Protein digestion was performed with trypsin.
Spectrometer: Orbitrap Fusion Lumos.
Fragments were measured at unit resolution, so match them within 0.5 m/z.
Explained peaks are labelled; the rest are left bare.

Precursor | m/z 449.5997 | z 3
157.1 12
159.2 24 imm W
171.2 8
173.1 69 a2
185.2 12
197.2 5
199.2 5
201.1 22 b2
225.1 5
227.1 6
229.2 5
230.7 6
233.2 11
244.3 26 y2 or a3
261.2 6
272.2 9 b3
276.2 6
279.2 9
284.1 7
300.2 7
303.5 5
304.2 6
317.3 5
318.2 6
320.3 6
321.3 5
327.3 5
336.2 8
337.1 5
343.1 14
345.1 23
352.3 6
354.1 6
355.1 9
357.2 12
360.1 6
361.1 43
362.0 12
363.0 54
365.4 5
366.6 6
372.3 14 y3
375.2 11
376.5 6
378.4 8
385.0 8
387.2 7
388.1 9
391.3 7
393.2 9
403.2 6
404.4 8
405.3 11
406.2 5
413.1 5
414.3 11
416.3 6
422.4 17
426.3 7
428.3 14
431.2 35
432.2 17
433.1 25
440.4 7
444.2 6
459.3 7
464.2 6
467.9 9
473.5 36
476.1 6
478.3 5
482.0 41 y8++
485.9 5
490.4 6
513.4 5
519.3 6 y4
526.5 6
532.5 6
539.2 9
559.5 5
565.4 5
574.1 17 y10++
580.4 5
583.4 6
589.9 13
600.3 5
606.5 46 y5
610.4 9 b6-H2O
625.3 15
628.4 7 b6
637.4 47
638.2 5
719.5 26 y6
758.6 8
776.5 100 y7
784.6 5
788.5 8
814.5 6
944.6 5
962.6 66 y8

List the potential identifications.
TVALWGLSFKPK, 0.99

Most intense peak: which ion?
The peak at m/z 776.5 belongs to y7, i.e. the last 7 residues (GLSFKPK), charge 1+.

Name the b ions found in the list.
b2, b3 and b6.

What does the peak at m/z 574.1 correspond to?
Ion: y10++. m/z: 574.1. Corresponds to the last 10 residues (ALWGLSFKPK), charge 2+.

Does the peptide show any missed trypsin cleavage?
Missed sites: 0.